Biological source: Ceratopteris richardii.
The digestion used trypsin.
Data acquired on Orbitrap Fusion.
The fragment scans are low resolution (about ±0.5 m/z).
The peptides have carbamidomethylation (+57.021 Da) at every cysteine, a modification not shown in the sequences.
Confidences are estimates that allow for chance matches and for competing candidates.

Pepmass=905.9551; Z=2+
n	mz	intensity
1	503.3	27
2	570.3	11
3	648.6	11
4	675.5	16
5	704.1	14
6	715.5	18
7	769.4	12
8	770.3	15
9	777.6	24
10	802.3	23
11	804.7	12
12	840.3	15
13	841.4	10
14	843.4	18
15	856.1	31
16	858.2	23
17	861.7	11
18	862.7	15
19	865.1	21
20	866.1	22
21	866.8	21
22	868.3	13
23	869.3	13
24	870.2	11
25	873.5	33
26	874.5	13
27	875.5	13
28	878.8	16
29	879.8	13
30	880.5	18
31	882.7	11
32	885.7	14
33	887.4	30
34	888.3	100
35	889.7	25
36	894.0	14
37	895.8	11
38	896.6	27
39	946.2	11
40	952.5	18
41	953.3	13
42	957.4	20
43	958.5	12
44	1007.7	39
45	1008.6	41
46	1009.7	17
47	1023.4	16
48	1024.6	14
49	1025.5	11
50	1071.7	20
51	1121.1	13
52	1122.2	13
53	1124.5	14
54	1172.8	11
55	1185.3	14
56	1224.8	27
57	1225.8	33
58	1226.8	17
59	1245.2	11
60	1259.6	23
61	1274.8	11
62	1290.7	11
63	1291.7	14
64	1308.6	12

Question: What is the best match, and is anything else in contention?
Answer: GTVFM(+15.99)STNNGALVDIGAK (confidence 0.99)

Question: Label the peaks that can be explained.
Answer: 503.3 (y5), 715.5 (y7), 769.4 (y8-NH3), 777.6 (y15^2+), 843.4 (y9), 957.4 (y10), 958.5 (y10 13C), 1071.7 (y11), 1259.6 (y13), 1308.6 (b13)

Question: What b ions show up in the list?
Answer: b13.

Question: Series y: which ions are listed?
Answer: y5, y7, y9, y10, y11, y13 and y15.